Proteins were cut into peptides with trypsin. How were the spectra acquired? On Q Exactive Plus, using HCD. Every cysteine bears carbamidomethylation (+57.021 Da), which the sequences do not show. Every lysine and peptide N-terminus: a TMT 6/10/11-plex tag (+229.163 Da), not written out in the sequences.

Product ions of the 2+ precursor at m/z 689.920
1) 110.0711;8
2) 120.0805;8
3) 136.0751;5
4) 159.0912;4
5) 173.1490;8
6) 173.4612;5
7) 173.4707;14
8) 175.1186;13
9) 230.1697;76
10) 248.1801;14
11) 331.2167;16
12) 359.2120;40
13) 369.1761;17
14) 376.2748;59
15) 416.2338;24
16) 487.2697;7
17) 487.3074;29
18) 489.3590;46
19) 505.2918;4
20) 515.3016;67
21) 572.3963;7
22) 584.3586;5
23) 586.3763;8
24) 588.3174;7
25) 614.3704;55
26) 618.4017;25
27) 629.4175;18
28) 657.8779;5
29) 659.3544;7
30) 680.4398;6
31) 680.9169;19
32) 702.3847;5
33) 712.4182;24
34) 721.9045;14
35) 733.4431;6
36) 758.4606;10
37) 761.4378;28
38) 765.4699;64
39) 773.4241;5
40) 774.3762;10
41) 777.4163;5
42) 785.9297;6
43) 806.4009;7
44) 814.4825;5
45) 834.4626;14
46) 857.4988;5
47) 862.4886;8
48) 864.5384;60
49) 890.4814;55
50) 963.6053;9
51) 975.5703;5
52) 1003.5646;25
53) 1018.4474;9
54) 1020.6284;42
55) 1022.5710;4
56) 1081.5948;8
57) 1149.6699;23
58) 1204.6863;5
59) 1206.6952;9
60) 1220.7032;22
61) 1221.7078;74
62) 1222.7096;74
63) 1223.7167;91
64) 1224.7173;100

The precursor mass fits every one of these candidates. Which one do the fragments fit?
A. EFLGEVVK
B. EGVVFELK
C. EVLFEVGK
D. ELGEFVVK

The answer is B, EGVVFELK.

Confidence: 99%
Peak annotations: y1 (376.2748), y2 (489.3590), y3 (618.4017), y4 (765.4699), y5 (864.5384), y6 (963.6053), y7 (1020.6284), b1 (359.2120), b2 (416.2338), b3 (515.3016), b4 (614.3704), b5 (761.4378), b6 (890.4814), b7 (1003.5646), a1 (331.2167), a3 (487.3074), a4 (586.3763), a5 (733.4431), a6 (862.4886), a7 (975.5703), prec-H2O 2+ (680.9169), imm. F (120.0805), whole tag (230.1697)